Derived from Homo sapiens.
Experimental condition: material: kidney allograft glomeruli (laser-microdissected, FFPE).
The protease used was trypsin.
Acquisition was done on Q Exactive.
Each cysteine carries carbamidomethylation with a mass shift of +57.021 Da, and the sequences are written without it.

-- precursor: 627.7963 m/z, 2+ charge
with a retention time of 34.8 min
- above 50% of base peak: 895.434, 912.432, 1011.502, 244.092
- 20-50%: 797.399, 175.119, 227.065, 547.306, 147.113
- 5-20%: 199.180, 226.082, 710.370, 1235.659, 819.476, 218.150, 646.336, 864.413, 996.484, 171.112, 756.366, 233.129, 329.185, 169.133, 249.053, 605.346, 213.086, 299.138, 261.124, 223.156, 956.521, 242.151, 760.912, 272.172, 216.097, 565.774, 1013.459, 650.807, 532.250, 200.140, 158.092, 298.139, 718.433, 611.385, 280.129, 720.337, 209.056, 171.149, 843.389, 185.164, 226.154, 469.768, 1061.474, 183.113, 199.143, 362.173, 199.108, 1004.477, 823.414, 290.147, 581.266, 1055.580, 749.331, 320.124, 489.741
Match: DQVDSYSLEAK
Certainty: near certain, 99%
PTMs: none | Chemical formula: C53H83N13O22 | Precursor mass error: +0.4 ppm | Share of listed intensity explained: 42% | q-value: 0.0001 | Organism: Homo sapiens | Observed mass: 1253.578 Da | Stretches of unproven order: D1-Q2, S7-E9
Peak identities:
912.432: y(8)
1011.502: y(9)
244.092: b(2)
797.399: y(7)
227.065: b(2)-17
547.306: y(5)
147.113: y(1)
226.082: b(2)-18
710.370: y(6)
218.150: y(2)
329.185: y(3)-18
216.097: a(2)
200.140: y(2)-18